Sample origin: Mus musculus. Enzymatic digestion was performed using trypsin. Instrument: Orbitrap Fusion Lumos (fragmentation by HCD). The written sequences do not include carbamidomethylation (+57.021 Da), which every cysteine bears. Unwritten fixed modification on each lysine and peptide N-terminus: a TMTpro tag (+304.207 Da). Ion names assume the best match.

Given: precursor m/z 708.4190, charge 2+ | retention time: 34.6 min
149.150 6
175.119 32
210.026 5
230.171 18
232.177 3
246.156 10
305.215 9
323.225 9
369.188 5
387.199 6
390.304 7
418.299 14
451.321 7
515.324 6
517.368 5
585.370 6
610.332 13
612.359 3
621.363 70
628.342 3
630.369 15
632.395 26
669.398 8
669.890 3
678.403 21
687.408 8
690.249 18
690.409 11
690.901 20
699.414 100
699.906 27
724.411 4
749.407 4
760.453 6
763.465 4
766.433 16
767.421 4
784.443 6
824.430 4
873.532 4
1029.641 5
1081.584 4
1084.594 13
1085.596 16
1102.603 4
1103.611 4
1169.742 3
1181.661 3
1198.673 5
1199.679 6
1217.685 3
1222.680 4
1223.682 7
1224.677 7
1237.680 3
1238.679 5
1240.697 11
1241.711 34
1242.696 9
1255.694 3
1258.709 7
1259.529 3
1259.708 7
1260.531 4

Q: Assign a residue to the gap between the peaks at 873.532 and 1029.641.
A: The spacing of 156.109 matches arginine (R), whose residue mass is 156.101.

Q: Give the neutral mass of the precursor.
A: First m/z − 1.00728, then × 2: 1414.823 Da.

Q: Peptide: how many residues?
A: 9 residues in total.

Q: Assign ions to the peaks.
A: {"y1": 175.119, "tag ion": 305.215, "y3-H2O": 369.188, "y3": 387.199, "a1": 390.304, "b1": 418.299, "b6++": 515.324, "b2": 517.368, "b8-H2O++": 612.359, "b8++": 621.363, "b3": 632.395, "prec-H2O++": 699.414, "prec-NH3++": 699.906, "b4": 760.453, "y6-H2O": 766.433, "y6-NH3": 767.421, "y6": 784.443, "b5": 873.532, "b6": 1029.641, "b8": 1241.711}

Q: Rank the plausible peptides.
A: IVDQIRPDR (prob. 0.99)

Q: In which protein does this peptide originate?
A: Probable ATP-dependent RNA helicase DDX5 (Ddx5, Q61656), residues 265 to 273 (other genes whose proteins hold it: 1).

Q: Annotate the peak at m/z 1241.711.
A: The m/z 1241.711 peak is b8, meaning the first 8 residues (IVDQIRPD), charge 1+.

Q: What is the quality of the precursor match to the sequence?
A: Theoretical m/z 708.4181; mass error +1.2 ppm.

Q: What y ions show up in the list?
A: y1, y3 and y6.